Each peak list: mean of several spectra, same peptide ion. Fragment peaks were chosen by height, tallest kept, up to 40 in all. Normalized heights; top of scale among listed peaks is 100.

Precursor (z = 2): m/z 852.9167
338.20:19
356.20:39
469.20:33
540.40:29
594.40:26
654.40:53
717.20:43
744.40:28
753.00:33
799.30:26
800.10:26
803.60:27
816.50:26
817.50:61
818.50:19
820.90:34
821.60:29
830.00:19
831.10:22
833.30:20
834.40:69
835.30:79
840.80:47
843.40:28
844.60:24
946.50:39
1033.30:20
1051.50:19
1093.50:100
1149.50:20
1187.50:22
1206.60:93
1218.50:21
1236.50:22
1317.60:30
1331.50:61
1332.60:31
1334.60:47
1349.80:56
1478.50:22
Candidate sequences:
1. TVAVQLM(+15.99)EYNALEAH, 99%
Modifications: oxidation on M7
Formula: C74H117N19O25S
Monoisotopic mass: 1703.8189 Da
Matched intensity: 51%
Backbone bonds with an ion: 11 of 14
Order taken from the database: T1-V2, E13-H15
Fragment ions: 356.20: y3; 469.20: y4; 540.40: y5; 654.40: y6; 817.50: y7; 946.50: y8; 1093.50: y9; 1206.60: y10; 1334.60: y11; 717.20: y12 2+; 753.00: y13 2+; 1051.50: b9; 1349.80: b12; 338.20: y3-H2O; 1317.60: y11-NH3; 594.40: b6-H2O; 818.50: y7 isotope

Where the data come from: Species sampled: Schizosaccharomyces pombe. Precursor fragmentation: CID. Fragment masses are of low resolution, good to about 0.5 m/z.